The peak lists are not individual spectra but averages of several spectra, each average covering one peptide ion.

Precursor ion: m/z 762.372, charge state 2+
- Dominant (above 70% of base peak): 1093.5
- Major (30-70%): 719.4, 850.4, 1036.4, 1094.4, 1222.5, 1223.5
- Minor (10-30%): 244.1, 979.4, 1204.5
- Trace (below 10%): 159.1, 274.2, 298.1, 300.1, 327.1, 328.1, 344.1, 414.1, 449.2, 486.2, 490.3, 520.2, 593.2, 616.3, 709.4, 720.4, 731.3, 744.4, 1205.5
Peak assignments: y7 719.4, y8 850.4, y9 979.4, y9^2 490.3, y10 1036.4, y11 1093.5, y12 1222.5, y3-NH3 344.1, y12-H2O 1204.5, b4-NH3 414.1, y7 iso1 720.4, y11 iso1 1094.4, y12 iso1 1223.5
First choice: STIEGGEMTVASSVR
Conf.: secure, 99%
Mods: none | Elemental formula: C61H106N18O25S | Theoretical neutral mass: 1522.7297 Da | Matched intensity: 81% | Cleavages seen: 6 of 14 | Order not shown by the fragments: S1-I3, T9-R15

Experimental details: The origin of the sample is Zea mays. Spectra were acquired by HCD fragmentation. Fragment m/z values are accurate only to about 0.5.